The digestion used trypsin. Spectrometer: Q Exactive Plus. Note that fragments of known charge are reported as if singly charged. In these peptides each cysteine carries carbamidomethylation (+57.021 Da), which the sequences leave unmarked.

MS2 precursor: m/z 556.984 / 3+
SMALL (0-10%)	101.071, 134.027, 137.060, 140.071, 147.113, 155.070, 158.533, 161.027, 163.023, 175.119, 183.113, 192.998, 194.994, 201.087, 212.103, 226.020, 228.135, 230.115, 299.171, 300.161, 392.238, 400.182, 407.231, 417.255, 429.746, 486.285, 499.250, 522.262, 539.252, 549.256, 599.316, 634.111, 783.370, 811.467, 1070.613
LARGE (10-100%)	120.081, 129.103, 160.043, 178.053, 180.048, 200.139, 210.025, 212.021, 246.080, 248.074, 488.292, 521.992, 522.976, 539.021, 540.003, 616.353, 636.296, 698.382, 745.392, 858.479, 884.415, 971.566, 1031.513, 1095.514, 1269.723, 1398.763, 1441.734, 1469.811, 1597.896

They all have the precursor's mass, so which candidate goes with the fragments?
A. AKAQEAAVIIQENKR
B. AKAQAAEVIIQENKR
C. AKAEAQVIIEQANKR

Option C. Count of matched b and y ions: 9 for A, 6 for B and 18 for C.

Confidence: firm
Marked peaks:
m/z 175.119: y1
m/z 417.255: y3
m/z 488.292: y4
m/z 616.353: y5
m/z 745.392: y6
m/z 858.479: y7
m/z 429.746: y7 2+
m/z 971.566: y8
m/z 486.285: y8 2+
m/z 1269.723: y11
m/z 1398.763: y12
m/z 1469.811: y13
m/z 1597.896: y14
m/z 200.139: b2
m/z 599.316: b6
m/z 300.161: b6 2+
m/z 698.382: b7
m/z 811.467: b8
m/z 183.113: b2-NH3
m/z 299.171: int(AQV)
m/z 400.182: int(AEAQ)
m/z 101.071: imm. Q